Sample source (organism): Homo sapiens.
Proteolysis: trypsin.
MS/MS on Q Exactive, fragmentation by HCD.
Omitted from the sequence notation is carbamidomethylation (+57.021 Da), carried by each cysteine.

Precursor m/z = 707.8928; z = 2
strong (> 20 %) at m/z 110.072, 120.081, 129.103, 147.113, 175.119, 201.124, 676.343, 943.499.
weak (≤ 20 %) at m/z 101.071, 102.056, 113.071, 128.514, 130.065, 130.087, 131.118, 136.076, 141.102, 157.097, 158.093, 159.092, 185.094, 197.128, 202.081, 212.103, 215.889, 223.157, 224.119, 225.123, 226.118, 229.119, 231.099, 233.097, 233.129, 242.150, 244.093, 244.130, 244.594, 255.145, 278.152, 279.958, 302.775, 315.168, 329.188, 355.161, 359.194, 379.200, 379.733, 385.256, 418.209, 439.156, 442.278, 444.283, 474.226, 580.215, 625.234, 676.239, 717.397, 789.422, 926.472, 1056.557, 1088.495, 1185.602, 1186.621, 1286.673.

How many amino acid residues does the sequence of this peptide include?
Residues: 12.

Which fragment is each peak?
175.119: y1, 385.256: y3, 442.278: y4, 943.499: y8, 1286.673: y11, 359.194: b3, 158.093: y1-17, 926.472: y8-17, 355.161: int PEQ, 101.071: Imm-Q, 102.056: Imm-E, 120.081: Imm-F

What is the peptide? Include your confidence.
KTEIPEQFGPIR
Confidence: 99%
Other possibilities: nothing close

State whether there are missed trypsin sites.
1 in total, after K1.

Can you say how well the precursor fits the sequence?
Calculation gives m/z 707.8881, hence an error of +6.7 ppm.

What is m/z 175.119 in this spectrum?
For m/z 175.119, the assignment is y1: the last residue (R), charge 1+.